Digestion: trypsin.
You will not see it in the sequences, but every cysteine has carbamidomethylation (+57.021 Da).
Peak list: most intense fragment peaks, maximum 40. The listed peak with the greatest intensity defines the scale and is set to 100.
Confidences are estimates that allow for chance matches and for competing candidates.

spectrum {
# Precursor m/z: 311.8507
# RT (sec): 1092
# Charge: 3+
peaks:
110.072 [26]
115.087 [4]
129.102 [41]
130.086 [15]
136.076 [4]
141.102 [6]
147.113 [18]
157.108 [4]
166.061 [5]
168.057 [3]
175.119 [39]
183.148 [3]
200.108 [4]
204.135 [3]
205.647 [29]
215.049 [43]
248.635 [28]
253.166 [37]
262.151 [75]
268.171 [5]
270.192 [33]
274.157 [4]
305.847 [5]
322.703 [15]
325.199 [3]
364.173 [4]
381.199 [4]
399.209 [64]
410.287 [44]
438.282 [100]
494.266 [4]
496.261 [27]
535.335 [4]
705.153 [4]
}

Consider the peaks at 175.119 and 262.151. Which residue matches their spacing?
The gap is 87.032, which matches serine (S), residue mass 87.032.

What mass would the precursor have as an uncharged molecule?
932.530 Da [(m/z − 1.00728) × 3].

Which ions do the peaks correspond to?
110.072 is imm(H); 157.108 is y1-H2O; 175.119 is y1; 200.108 is y3++; 248.635 is y4++; 253.166 is b2-NH3; 262.151 is y2; 268.171 is b5++; 270.192 is b2; 274.157 is y7+++; 305.847 is precursor-H2O+++; 325.199 is internal RPA; 381.199 is y3-H2O; 399.209 is y3; 410.287 is a4; 438.282 is b4; 496.261 is y4; 535.335 is b5

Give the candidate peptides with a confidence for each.
#1 LRPAPHSR	99%